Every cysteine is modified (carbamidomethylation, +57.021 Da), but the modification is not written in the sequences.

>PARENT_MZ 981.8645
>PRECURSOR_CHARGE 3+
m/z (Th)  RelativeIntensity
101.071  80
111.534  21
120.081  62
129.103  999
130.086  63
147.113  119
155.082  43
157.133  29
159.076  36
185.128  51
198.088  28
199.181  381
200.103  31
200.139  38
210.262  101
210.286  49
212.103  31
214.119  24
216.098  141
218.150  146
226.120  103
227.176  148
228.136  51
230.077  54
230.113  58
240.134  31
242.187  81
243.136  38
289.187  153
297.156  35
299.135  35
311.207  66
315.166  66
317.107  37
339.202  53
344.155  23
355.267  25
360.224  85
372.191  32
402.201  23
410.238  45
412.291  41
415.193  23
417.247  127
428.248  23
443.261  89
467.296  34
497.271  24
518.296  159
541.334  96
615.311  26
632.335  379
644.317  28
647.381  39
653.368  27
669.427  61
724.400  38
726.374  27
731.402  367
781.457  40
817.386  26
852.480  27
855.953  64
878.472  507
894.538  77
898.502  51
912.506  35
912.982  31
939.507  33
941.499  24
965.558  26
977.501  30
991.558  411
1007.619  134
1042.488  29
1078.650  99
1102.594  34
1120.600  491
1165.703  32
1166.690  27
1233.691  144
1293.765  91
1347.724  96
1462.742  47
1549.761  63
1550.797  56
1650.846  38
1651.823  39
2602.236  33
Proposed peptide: ILKGEKPGAIASQTSDNLELFVNTGAAAK
Conf.: very strong
Other contenders: none
Monoisotopic mass: 2942.5713 Da
Precursor error: +0.1 ppm
Explained intensity: 88%
Protein match: ABC transporter substrate-binding protein (H16_A1399, Q0KBT6)
What each peak is:
| m/z | ion |
|---|---|
| 147.113 | y1 |
| 218.150 | y2 |
| 289.187 | y3 |
| 360.224 | y4 |
| 417.247 | y5 |
| 518.296 | y6 |
| 632.335 | y7 |
| 731.402 | y8 |
| 878.472 | y9 |
| 991.558 | y10 |
| 1120.600 | y11 |
| 1233.691 | y12 |
| 1347.724 | y13 |
| 1462.742 | y14 |
| 1549.761 | y15 |
| 1650.846 | y16 |
| 227.176 | b2 |
| 355.267 | b3 |
| 412.291 | b4 |
| 541.334 | b5 |
| 669.427 | b6 |
| 894.538 | b9 |
| 1007.619 | b10 |
| 1078.650 | b11 |
| 1165.703 | b12 |
| 1293.765 | b13 |
| 647.381 | b13^2+ |
| 855.953 | b17^2+ |
| 912.506 | b18^2+ |
| 129.103 | y1-H2O |
| 130.086 | y1-NH3 |
| 200.139 | y2-H2O |
| 615.311 | y7-NH3 |
| 1102.594 | y11-H2O |
| 199.181 | a2 |
| 155.082 | int PG |
| 157.133 | int AI-CO |
| 159.076 | int AS |
| 185.128 | int AI |
| 198.088 | int SQ-H2O |
| 200.103 | int GAA |
| 212.103 | int QT-H2O |
| 214.119 | int VN |
| 216.098 | int SQ |
| 226.120 | int PGA |
| 228.136 | int NL |
| 230.077 | int DN |
| 230.113 | int QT |
| 242.187 | int LK |
| 243.136 | int LE |
| 297.156 | int KGE-H2O |
| 315.166 | int KGE |
| 317.107 | int SDN |
| 339.202 | int PGAI |
| 344.155 | int NTGA |
| 410.238 | int PGAIA |
| 428.248 | int LKGE |
| 443.261 | int KGEK |
| 497.271 | int PGAIAS |
| 101.071 | imm Q |
| 120.081 | imm F |

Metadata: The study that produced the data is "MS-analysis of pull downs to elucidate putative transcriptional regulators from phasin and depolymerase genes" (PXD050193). Species: Cupriavidus necator H16. Recorded for this sample: strain: Re2058/pCB113 (derived from H16); material: promoter pull-down eluate from crude protein extract; medium: mineral salts medium with canola oil and urea; treatment: promoter DNA pull-down. The proteins underwent trypsin digestion. Spectra from Q Exactive HF. Peaks come from MaxQuant's processed lists, in which most multiply charged fragments are given as 1+.